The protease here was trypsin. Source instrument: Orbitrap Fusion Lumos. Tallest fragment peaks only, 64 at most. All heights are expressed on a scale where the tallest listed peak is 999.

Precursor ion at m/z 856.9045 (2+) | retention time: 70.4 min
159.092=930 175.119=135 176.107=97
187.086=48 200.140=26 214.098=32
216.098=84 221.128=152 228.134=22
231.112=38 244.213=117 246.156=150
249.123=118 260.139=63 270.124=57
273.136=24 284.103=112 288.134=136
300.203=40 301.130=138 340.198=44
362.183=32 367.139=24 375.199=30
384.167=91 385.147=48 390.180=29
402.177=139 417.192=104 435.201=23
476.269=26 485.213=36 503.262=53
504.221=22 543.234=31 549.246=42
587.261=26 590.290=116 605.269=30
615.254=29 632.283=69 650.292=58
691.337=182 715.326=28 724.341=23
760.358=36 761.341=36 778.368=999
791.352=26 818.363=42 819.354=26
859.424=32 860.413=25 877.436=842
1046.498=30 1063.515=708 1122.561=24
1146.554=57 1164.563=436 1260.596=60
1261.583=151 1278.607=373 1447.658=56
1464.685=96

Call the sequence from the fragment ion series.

Precursor (2+) at m/z 856.9045: neutral mass 1711.794 Da.

Beginning at water plus a proton (19.018), read the y ions from the C-terminus:
y1 175.119: +156.101 = R
y2 246.156: +71.037 = A
y3 375.199: +129.043 = E
y4 503.262: +128.063 = Q
y5 590.290: +87.028 = S
y6 691.337: +101.047 = T
y7 778.368: +87.031 = S
y8 877.436: +99.068 = V
y9 1063.515: +186.079 = W
y10 1164.563: +101.048 = T
y11 1278.607: +114.044 = N
y12 1464.685: +186.078 = W
From: last y ion; to: whole peptide (MH+); difference: 248.12 = possibly F + T (order not shown)

b fragments, read from the N-terminus, starting with one proton (1.007):
b2 249.123: +248.116 = possibly F + T (order not shown)
b3 435.201: +186.078 = W
b4 549.246: +114.045 = N
b5 650.292: +101.046 = T

These singly charged ions give only part of the sequence: [248.116 Da]WNTWVSTSQEAR.

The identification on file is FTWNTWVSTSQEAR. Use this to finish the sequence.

- FT: calculated 248.116, observed 248.116
The peptide's calculated mass is 1711.795 Da.

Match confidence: firm
Assignments:
159.09	immonium W
175.12	y1
216.10	int. NT
221.13	a2
231.11	b2-H2O
246.16	y2
249.12	b2
260.14	int. TW-CO
270.12	int. TW-H2O
273.14	int. WN-CO
288.13	int. TW
301.13	int. WN
375.20	y3
384.17	int. TWN-H2O
402.18	int. TWN
417.19	b3-H2O
435.20	b3
503.26	y4
549.25	b4
590.29	y5
632.28	b5-H2O
650.29	b5
691.34	y6
760.36	y7-H2O
761.34	y7-NH3
778.37	y7
818.36	b6-H2O
819.35	b6-NH3
859.42	y8-H2O
860.41	y8-NH3
877.44	y8
1046.50	y9-NH3
1063.52	y9
1146.55	y10-H2O
1164.56	y10
1260.60	y11-H2O
1261.58	y11-NH3
1278.61	y11
1447.66	y12-NH3
1464.69	y12